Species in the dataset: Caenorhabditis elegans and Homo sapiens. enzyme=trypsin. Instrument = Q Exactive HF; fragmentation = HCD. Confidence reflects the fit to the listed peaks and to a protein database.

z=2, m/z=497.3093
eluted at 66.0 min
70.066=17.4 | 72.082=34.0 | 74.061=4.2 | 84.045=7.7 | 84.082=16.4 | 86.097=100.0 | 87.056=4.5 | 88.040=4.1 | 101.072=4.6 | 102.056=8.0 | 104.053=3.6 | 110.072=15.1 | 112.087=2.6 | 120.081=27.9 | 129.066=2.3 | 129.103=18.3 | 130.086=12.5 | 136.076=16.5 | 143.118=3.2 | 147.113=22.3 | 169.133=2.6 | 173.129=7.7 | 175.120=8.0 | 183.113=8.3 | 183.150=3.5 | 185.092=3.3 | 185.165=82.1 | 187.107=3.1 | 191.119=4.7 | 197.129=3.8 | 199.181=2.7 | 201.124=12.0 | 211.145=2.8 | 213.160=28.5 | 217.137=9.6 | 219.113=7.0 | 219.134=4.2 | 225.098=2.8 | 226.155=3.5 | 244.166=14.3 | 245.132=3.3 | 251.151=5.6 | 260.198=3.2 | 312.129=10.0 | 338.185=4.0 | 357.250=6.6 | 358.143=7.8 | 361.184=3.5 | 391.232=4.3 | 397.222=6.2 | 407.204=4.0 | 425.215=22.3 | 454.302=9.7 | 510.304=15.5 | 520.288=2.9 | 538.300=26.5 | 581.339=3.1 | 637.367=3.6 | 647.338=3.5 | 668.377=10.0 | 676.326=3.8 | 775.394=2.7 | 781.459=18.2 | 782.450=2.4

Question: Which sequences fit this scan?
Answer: LVLSSHLPK - almost certain

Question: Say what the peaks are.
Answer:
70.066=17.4 Imm-P | 72.082=34.0 Imm-V | 74.061=4.2 unknown | 84.045=7.7 unknown | 84.082=16.4 Imm-K-NH3 | 86.097=100.0 Imm-L/I | 87.056=4.5 unknown | 88.040=4.1 unknown | 101.072=4.6 unknown | 102.056=8.0 unknown | 104.053=3.6 unknown | 110.072=15.1 Imm-H | 112.087=2.6 unknown | 120.081=27.9 unknown | 129.066=2.3 unknown | 129.103=18.3 y1-H2O | 130.086=12.5 y1-NH3 | 136.076=16.5 unknown | 143.118=3.2 unknown | 147.113=22.3 y1 | 169.133=2.6 unknown | 173.129=7.7 internal LS-CO | 175.120=8.0 unknown | 183.113=8.3 internal LS-H2O | 183.150=3.5 internal LP-CO | 185.092=3.3 unknown | 185.165=82.1 a2 | 187.107=3.1 unknown | 191.119=4.7 unknown | 197.129=3.8 unknown | 199.181=2.7 unknown | 201.124=12.0 internal LS | 211.145=2.8 internal LP | 213.160=28.5 b2 | 217.137=9.6 unknown | 219.113=7.0 unknown | 219.134=4.2 unknown | 225.098=2.8 internal SH | 226.155=3.5 y2-H2O | 244.166=14.3 y2 | 245.132=3.3 unknown | 251.151=5.6 internal HL | 260.198=3.2 unknown | 312.129=10.0 internal SSH | 338.185=4.0 internal SHL | 357.250=6.6 y3 | 358.143=7.8 unknown | 361.184=3.5 unknown | 391.232=4.3 y7²⁺ | 397.222=6.2 unknown | 407.204=4.0 unknown | 425.215=22.3 internal LSSH | 454.302=9.7 unknown | 510.304=15.5 unknown | 520.288=2.9 unknown | 538.300=26.5 unknown | 581.339=3.1 y5 | 637.367=3.6 b6 | 647.338=3.5 unknown | 668.377=10.0 y6 | 676.326=3.8 unknown | 775.394=2.7 unknown | 781.459=18.2 y7 | 782.450=2.4 unknown

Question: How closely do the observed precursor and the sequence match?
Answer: m/z (calc) = 497.3082; error = +2.2 ppm.

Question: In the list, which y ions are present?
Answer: y1, y2, y3, y5, y6 and y7.